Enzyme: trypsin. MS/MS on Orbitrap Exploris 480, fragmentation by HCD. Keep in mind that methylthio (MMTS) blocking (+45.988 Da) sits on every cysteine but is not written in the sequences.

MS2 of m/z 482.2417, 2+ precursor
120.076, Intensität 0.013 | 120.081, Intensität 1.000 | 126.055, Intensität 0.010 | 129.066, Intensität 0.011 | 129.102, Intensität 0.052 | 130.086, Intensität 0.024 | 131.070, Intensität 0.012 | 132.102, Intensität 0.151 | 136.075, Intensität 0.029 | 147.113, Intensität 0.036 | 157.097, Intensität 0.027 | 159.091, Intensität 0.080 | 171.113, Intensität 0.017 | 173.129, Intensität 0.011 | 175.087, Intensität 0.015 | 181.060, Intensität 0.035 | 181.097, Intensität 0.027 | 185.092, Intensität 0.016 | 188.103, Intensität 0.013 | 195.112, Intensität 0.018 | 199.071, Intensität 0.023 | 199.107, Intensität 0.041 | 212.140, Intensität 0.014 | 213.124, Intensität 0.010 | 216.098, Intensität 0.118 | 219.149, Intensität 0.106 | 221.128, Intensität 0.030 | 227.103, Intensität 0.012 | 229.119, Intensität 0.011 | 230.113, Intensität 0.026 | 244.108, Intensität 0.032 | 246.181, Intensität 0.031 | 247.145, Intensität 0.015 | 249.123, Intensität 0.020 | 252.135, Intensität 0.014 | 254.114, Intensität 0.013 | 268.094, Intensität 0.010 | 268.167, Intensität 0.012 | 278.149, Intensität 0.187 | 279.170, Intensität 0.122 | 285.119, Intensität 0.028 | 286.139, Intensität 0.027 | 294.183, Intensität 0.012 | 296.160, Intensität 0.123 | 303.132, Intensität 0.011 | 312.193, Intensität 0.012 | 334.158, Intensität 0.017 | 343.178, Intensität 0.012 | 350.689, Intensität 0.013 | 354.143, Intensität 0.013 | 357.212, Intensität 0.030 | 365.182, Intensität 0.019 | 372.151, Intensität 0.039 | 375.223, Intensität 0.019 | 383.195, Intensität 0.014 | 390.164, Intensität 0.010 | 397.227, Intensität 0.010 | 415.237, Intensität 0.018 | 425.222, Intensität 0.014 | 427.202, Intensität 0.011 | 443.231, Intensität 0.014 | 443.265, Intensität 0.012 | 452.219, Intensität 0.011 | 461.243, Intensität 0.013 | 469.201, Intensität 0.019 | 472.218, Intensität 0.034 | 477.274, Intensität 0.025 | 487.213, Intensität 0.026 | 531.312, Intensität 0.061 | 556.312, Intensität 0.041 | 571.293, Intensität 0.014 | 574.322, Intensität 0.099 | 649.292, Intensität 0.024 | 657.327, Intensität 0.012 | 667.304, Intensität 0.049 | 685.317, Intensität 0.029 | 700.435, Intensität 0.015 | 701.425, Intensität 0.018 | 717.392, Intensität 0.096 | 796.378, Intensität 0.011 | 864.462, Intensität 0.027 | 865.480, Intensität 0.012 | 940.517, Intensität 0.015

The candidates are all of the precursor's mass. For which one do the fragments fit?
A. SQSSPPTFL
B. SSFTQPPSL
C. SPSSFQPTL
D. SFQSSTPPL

Final answer: A, SQSSPPTFL. In terms of matched b and y ions, the counts are 9 for A, 1 for B, 2 for C and 1 for D.

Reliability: high
Assignments: imm(F) (120.08); y1 (132.10); int SP-CO (157.10); int PT-CO (171.11); int PT-H2O (181.10); int SP (185.09); a2 (188.10); int PP (195.11); b2-NH3 (199.07); int PT (199.11); b2 (216.10); int TF-CO (221.13); int TF (249.12); int PPT-H2O (278.15); y2 (279.17); b3-H2O (285.12); int PPT (296.16); b3 (303.13); b4-H2O (372.15); int SPPT (383.20); b4 (390.16); int PPTF (443.23); b5-H2O (469.20); y4 (477.27); b5 (487.21); y5-H2O (556.31); y5 (574.32); b7-H2O (667.30); b7 (685.32)